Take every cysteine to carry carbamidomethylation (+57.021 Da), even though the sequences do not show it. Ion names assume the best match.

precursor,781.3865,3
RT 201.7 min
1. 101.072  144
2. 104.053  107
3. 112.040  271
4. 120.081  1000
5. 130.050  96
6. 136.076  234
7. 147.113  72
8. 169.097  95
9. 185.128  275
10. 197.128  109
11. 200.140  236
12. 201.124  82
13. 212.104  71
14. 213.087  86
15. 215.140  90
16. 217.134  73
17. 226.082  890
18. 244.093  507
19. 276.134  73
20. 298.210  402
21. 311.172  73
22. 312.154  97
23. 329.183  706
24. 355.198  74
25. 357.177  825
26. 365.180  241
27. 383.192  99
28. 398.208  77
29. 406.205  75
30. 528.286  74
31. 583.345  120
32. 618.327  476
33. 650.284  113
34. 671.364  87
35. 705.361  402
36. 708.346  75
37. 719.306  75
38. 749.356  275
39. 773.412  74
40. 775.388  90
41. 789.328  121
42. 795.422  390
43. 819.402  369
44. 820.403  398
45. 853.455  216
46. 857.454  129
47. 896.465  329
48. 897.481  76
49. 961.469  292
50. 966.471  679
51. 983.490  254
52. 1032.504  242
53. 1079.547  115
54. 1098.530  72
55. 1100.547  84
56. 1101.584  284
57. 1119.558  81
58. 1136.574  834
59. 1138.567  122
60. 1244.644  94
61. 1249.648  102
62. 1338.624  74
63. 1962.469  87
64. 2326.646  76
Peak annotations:
* 147.113 = y1 +K
* 618.327 = y5
* 705.361 = y6 +S
* 819.402 = y7 +N
* 966.471 = y8 +F
* 1079.547 = y9 +I
* 1136.574 = y10 +G
* 130.050 = b1 +(ac)-S
* 244.093 = b2 +N
* 357.177 = b3 +I
* 1119.558 = y10-NH3
* 1098.530 = y20-NH3++
* 226.082 = b2-H2O
* 329.183 = a3
* 197.128 = int TL-H2O
* 215.140 = int TL
* 120.081 = immonium F
* 136.076 = immonium Y
ID: (ac)-SNIYESAANTLGIFNSPCLTK
Est. probability: 0.99
PTMs: acetylation on the N-terminus
Error: +5.0 ppm
Intensity explained: 52%
Bond coverage: 10 of 20
Source protein: Copine-4 (CPNE4, Q96A23)
Precursor neutral mass: 2341.138 Da
Order not shown by the fragments: Y4-L11, P17-T20

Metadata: Organism of origin: Homo sapiens. Recorded for this sample: material: prostate tissue, FFPE radical prostatectomy; extract: whole cell protein extract, FASP digest; method: super-SILAC spike-in, SAX fractionation, Q Exactive. Fragmentation mode: HCD.